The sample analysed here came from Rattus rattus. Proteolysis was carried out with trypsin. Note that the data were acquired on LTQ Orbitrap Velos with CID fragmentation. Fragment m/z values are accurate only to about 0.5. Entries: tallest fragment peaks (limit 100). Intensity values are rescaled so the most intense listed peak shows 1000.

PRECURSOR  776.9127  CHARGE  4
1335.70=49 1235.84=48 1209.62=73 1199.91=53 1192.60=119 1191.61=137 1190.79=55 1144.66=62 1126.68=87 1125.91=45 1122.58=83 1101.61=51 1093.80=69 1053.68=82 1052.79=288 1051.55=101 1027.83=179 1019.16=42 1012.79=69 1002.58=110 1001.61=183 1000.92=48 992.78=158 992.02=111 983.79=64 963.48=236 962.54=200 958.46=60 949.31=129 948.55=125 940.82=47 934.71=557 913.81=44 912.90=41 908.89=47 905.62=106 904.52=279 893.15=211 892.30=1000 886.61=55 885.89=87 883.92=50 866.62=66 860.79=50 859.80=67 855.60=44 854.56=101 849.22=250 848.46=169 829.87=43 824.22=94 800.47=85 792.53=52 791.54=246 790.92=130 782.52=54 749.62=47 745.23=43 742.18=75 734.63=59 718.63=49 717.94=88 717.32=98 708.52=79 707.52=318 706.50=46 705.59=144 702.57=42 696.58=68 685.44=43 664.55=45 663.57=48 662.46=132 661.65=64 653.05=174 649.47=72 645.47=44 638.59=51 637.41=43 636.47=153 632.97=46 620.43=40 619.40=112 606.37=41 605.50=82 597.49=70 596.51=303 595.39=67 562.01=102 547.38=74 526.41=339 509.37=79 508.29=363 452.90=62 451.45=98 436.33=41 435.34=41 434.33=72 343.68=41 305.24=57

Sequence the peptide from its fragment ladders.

With a charge of 4+, the precursor at m/z 776.9127 amounts to 3103.622 Da as a neutral molecule.

y ladder as read from the C-terminus, with water plus a proton (19.018) as the base:
y1 451.45: +432.43 = K(+304.21)
y2 508.29: +56.84 = G
y3 636.47: +128.18 = Q
y4 707.52: +71.05 = A
y5 854.56: +147.04 = possibly F, or M(+15.99)
y6 1001.61: +147.05 = F
End of the y ladder to MH+: 2103.02 = residues left unassigned

From a start of one proton (1.007), the b ions read from the N-terminal end:
b2 547.38: +546.37 = a gap that may be E + L/I, or N + Q, after taking off the terminal +304.21 (this step gives no order)
b3 662.46: +115.08 = D
b4 791.54: +129.08 = E
b5 904.52: +112.98 = L/I
b6 1051.55: +147.03 = possibly F, or M(+15.99)
b7 1122.58: +71.03 = A
b8 1209.62: +87.04 = S

Given the precursor mass, the b ion at 1209.62 and the y ion at 1001.61 break bonds that are 894.41 apart: residues left unassigned

Result: <546.37>DEL<147.03>AS<894.41>F<147.04>AQGK(+304.21), incomplete where a mass is shown. Any L could be I.

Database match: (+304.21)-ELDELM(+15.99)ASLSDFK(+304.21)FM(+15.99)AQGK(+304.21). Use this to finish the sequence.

Gap 546.37 -> (+304.21)-EL (546.332)
Gap 147.03 -> M(+15.99) (147.035)
Gap 894.41 -> LSDFK(+304.21) (894.512)
Gap 147.04 -> M(+15.99) (147.035)
The peptide's calculated mass is 3103.634 Da.

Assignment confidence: secure, 99%
Assigned peaks:
y1 451.45
y2 508.29
y2 M+1 509.37
b6++ 526.41
b2 547.38
b7++ 562.01
b8++ 605.50
y3-NH3 619.40
y3-NH3 M+1 620.43
y3 636.47
y3 M+1 637.41
b9-H2O++ 653.05
b3 662.46
b3 M+1 663.57
b10++ 705.59
y4 707.52
y4 M+1 708.52
y8++ 790.92
b4 791.54
b4 M+1 792.53
y9++ 848.46
y5 854.56
y5 M+1 855.60
b5-H2O 886.61
y10++ 892.30
b5 904.52
b5 M+1 905.62
y11++ 948.55
y12++ 992.02
y6 1001.61
y6 M+1 1002.58
y13++ 1027.83
b6 1051.55
b13++ 1052.79
b7 1122.58
b8-H2O 1191.61
b8-H2O M+1 1192.60
b8 1209.62